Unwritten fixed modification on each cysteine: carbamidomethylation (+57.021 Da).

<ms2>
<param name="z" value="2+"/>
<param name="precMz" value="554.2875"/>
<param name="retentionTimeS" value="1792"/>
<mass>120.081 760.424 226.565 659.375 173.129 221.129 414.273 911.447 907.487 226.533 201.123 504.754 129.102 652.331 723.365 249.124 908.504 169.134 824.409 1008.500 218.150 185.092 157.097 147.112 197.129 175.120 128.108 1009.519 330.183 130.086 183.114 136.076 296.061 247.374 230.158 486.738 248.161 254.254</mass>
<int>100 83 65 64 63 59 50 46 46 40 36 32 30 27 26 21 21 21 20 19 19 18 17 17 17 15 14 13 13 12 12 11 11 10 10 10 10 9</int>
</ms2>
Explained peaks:
| m/z | ion |
|---|---|
| 147.112 | y1 |
| 248.161 | y2 |
| 652.331 | y6 |
| 723.365 | y7 |
| 824.409 | y8 |
| 911.447 | y9 |
| 1008.500 | y10 |
| 504.754 | y10(2+) |
| 197.129 | b2 |
| 129.102 | y1-H2O |
| 130.086 | y1-NH3 |
| 169.134 | a2 |
| 120.081 | Imm-F |
Sequence: VPSTAAADFTK
ID confidence: 99%
Runners-up: none found
Molecular formula: C49H78N12O17; Monoisotopic mass: 1106.5608 Da; Precursor error: -0.3 ppm; Bonds covered: 7 of 10; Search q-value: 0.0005; Source protein: Peptidase M24 domain-containing protein (FOMPIDRAFT_1023315, S8FTC9); Protein positions: 12-22; Precursor neutral mass: 1106.560 Da; Stretches of unproven order: A6-F9
Likely co-fragmented peptide: VTFTGSTPVAK (2+, m/z 554.31): b2 201.123, y2 218.150, y4 414.273, y7 659.375, y8 760.424, y9 907.487

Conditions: In terms of species, the sample is from Fomitopsis pinicola. The peptides result from digestion with trypsin. The data come from Orbitrap Exploris 480.